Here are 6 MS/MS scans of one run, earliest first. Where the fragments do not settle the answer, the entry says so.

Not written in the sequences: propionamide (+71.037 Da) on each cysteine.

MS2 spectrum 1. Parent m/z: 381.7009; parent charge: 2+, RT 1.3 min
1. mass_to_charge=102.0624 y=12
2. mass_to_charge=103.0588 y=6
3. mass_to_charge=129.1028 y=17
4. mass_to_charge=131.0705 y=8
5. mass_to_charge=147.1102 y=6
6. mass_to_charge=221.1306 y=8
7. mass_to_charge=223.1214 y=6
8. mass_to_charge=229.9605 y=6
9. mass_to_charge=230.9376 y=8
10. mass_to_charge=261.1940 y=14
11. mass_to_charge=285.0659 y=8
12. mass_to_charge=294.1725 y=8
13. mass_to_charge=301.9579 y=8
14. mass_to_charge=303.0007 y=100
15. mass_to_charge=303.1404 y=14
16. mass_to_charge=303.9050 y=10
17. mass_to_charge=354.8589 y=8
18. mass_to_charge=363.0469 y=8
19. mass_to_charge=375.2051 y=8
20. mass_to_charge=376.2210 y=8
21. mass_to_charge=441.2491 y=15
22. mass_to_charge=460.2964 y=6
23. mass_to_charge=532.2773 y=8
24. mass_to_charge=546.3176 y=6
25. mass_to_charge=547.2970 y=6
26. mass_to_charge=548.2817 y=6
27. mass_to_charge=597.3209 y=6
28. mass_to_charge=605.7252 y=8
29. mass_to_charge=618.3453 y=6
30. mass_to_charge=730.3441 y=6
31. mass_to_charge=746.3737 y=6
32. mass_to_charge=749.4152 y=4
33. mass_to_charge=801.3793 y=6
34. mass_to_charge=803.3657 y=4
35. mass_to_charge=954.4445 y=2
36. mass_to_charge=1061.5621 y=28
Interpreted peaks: -
Potential peptides: not identified
Observed mass: 761.387 Da

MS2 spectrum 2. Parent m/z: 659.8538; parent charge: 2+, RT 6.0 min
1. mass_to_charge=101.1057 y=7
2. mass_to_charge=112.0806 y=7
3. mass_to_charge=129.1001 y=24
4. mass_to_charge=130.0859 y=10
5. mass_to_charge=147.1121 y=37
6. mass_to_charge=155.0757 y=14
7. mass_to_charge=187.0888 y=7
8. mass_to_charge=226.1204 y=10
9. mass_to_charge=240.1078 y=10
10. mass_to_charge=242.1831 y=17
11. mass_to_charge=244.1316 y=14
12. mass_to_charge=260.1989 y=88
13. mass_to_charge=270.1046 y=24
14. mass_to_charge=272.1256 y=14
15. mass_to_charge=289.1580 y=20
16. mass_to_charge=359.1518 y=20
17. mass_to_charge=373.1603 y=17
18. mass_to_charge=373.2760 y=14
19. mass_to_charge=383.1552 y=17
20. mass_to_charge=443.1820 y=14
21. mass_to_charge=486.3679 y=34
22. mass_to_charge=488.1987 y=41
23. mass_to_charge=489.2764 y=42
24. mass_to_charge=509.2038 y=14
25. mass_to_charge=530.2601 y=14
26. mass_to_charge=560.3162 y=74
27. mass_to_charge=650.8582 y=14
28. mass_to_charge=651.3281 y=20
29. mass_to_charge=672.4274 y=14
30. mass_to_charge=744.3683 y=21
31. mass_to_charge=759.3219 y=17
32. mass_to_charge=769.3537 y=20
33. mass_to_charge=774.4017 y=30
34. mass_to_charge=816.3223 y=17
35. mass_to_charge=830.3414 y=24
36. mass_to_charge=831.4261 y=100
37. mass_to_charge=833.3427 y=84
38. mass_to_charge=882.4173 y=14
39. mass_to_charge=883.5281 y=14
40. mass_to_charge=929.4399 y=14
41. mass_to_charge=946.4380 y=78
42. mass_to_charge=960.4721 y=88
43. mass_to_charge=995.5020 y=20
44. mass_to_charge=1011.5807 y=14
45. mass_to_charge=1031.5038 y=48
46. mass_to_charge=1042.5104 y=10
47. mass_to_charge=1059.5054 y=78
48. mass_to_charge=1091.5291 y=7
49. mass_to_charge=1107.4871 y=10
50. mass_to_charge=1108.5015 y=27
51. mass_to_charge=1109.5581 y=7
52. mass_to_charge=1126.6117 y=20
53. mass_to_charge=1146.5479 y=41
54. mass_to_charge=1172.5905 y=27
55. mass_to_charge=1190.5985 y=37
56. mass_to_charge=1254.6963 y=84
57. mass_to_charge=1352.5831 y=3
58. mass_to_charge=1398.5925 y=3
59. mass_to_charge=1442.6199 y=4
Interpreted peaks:
147.1121: y1 +K
260.1989: y2 +L
373.2760: y3 +I
486.3679: y4 +L
672.4274: y6 +AD
1190.5985: y10
244.1316: b2 +KD
833.3427: b7
946.4380: b8 +L
1059.5054: b9 +I
530.2601: b9++
1172.5905: b10 +L
129.1001: y1-H2O
130.0859: y1-NH3
883.5281: y8-CH4SO
1011.5807: y9-CH4SO
1126.6117: y10-CH4SO
226.1204: b2-H2O
816.3223: b7-NH3
101.1057: a1
650.8582: prec-H2O++
Potential peptides:
  KDQQM(ox)ADLILK, 0.99
Observed mass: 1317.693 Da
Order not fixed by the main ion series: Q3-M5, A6-D7

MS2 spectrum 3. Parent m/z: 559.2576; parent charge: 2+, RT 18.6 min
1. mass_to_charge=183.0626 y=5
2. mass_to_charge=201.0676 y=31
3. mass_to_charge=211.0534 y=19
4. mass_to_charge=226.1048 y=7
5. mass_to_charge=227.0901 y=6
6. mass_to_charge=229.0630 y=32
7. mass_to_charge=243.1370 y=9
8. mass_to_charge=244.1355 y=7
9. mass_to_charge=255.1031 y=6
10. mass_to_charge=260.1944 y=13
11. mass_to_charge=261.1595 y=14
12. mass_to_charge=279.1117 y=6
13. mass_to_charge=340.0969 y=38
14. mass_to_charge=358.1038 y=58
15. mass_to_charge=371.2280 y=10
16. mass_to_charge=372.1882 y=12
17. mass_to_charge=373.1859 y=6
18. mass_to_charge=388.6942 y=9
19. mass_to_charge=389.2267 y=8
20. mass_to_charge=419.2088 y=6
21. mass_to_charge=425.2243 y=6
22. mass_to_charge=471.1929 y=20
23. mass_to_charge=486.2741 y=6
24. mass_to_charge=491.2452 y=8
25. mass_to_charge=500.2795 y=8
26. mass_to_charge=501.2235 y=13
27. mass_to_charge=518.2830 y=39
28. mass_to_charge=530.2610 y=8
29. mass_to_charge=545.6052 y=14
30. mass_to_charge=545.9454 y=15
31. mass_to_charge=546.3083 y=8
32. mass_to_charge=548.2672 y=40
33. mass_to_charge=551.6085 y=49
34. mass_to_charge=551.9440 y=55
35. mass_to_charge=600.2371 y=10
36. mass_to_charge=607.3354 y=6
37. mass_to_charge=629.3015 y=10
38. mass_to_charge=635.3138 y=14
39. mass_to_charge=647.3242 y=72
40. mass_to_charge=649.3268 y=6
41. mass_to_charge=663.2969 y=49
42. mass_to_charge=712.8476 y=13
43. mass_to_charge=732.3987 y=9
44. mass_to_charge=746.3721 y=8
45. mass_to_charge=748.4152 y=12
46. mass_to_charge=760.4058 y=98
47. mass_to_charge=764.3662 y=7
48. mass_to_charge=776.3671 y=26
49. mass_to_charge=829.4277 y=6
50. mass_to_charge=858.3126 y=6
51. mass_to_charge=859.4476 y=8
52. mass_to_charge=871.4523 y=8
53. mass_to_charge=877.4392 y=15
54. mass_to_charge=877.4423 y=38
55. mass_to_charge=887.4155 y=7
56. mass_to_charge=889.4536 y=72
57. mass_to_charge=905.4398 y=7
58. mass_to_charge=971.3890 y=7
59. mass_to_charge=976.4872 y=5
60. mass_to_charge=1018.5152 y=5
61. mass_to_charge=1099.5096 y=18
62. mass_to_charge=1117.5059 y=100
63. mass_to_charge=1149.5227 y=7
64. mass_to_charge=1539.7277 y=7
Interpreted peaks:
260.1944: y2 +LK
635.3138: y5 +DEM
877.4392: y7 +EI
858.3126: b7
971.3890: b8 +L
1117.5059: prec
Potential peptides:
  (pyro)-QEEIDEMLK, 0.25
Observed mass: 1116.501 Da

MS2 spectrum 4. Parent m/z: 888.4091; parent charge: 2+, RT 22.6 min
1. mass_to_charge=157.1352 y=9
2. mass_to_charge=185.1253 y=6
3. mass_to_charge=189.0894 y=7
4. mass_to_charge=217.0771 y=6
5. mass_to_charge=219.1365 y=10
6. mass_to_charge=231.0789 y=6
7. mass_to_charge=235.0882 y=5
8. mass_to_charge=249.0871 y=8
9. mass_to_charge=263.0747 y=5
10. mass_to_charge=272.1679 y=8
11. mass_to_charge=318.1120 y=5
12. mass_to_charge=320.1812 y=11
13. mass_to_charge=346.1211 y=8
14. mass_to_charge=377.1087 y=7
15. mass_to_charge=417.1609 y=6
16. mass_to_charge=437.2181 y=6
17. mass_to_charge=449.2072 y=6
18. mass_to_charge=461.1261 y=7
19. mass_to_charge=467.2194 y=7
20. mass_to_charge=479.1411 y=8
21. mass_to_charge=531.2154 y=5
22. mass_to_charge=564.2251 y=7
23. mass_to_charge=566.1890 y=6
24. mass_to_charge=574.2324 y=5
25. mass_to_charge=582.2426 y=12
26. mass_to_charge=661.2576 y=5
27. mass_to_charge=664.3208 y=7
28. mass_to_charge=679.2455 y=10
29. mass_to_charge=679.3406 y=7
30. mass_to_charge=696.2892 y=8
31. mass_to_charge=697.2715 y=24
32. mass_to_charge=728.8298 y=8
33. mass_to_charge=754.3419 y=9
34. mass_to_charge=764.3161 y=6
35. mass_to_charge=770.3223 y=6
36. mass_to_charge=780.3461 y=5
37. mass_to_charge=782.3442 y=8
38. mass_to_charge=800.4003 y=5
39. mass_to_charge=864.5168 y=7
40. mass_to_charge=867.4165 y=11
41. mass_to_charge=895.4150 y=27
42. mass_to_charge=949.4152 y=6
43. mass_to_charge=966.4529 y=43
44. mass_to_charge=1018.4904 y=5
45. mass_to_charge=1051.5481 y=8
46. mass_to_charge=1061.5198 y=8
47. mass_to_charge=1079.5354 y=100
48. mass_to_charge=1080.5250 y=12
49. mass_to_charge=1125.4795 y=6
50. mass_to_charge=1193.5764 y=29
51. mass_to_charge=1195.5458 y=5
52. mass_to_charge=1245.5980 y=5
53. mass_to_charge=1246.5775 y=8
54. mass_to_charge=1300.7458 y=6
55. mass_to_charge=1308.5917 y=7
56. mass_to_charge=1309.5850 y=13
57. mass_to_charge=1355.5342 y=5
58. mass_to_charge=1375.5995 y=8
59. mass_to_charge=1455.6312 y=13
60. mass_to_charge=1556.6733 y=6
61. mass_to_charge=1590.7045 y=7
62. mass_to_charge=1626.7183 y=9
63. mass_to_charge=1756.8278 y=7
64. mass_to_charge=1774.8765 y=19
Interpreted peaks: -
Potential peptides: no confident match
Observed mass: 1774.804 Da

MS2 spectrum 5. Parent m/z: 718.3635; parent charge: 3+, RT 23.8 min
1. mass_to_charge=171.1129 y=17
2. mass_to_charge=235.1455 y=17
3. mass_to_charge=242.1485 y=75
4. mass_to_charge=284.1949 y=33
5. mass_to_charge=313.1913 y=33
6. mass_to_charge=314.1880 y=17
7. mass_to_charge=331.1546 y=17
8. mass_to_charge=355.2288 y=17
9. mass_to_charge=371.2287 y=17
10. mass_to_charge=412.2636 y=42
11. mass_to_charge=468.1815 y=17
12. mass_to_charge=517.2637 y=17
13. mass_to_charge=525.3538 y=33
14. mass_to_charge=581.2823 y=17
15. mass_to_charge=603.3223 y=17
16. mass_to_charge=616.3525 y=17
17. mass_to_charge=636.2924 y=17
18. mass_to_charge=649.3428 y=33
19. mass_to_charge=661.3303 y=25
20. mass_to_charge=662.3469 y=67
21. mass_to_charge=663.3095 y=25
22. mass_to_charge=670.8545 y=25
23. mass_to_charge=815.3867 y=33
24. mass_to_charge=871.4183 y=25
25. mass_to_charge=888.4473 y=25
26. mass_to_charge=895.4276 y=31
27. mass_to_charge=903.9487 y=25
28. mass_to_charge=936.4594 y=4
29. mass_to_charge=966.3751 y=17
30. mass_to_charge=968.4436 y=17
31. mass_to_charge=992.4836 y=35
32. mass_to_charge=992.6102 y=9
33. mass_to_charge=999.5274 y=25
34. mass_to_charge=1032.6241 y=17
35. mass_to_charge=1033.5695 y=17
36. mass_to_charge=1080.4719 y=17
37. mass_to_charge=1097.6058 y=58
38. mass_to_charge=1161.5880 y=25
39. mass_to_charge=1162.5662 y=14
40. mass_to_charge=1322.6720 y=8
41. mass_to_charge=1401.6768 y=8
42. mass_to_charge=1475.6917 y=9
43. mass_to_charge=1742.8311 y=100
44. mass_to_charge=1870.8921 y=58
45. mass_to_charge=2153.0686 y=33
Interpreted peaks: -
Potential peptides: unassigned
Observed mass: 2152.069 Da

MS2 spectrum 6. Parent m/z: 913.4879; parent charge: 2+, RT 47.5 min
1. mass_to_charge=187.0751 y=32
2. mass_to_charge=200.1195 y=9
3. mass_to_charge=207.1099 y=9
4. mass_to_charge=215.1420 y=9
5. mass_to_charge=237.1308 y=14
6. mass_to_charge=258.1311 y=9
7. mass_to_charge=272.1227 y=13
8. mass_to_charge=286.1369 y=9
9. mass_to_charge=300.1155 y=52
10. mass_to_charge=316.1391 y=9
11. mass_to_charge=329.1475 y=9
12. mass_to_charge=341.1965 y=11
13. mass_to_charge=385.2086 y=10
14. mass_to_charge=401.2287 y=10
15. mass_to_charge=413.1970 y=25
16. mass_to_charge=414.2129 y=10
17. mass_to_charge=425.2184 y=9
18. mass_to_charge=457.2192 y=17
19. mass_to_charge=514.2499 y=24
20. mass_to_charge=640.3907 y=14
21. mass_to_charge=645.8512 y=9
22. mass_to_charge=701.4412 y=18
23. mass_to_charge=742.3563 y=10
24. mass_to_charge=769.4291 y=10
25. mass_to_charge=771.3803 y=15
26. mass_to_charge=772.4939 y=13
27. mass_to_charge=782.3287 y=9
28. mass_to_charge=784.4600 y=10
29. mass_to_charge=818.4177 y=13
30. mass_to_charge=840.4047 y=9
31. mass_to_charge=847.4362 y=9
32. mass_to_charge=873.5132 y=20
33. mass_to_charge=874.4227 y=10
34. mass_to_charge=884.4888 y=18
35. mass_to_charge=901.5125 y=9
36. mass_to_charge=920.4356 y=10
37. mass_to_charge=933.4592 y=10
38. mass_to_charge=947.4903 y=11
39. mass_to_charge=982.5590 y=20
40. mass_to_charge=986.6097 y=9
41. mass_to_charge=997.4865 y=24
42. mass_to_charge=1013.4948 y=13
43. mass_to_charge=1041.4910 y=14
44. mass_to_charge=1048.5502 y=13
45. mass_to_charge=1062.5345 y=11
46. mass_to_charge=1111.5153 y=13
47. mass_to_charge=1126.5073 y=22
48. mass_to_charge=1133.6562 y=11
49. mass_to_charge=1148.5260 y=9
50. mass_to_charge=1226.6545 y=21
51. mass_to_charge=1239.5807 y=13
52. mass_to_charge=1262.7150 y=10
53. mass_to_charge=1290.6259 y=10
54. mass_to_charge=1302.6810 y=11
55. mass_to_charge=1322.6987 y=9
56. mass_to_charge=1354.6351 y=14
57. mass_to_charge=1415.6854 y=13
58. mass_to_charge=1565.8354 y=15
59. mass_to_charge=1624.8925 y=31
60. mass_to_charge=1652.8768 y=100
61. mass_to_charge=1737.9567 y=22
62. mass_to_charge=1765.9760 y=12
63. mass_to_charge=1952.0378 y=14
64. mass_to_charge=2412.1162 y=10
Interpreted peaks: -
Potential peptides: unidentified
Observed mass: 1824.961 Da

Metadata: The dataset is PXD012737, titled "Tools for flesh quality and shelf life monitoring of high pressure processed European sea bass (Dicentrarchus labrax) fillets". The sample material stems from Dicentrarchus labrax. Conditions of this sample: run type: pooled QC. Proteolysis was carried out with trypsin. MS used: TripleTOF 5600.